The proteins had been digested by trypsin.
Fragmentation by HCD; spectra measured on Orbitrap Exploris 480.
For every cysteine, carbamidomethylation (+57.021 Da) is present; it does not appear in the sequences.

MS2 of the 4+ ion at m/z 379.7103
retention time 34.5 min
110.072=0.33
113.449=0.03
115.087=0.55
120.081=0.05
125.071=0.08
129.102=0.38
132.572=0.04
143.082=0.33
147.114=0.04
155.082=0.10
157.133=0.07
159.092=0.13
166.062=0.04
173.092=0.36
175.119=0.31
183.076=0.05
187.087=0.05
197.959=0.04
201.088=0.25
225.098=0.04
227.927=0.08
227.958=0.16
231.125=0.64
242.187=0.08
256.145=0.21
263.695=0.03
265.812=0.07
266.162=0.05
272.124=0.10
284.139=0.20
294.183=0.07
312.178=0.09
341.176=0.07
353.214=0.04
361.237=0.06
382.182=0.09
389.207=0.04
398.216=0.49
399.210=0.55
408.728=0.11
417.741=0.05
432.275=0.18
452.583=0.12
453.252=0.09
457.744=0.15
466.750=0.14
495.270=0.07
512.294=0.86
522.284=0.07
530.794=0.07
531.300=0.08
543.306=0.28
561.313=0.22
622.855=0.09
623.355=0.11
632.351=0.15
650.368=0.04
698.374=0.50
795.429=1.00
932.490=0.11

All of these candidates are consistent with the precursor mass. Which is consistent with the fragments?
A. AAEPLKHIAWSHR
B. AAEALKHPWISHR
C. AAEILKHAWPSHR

B = AAEALKHPWISHR. A count of matched b and y ions gives 6 for A, 14 for B and 7 for C.

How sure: 99%
Peak labels: 110.072: imm. H, 115.087: a2+, 125.071: b2-H2O+, 143.082: b2+, 159.092: imm. W, 173.092: internal-AE-CO, 175.119: y1+, 183.076: internal-AE-H2O, 201.088: internal-AE, 225.098: internal-SH, 242.187: internal-LK, 256.145: internal-PW-CO, 265.812: y6+++, 266.162: internal-KH, 272.124: b3+, 284.139: internal-PW, 312.178: y2+, 341.176: y5-NH3++, 382.182: y3-NH3+, 398.216: y6++, 399.210: y3+, 457.744: y7-H2O++, 466.750: y7++, 495.270: y4-NH3+, 512.294: y4+, 522.284: y8-NH3++, 530.794: y8++, 531.300: y8++ 13C, 622.855: y10++, 623.355: y10++ 13C, 698.374: y5+, 795.429: y6+, 932.490: y7+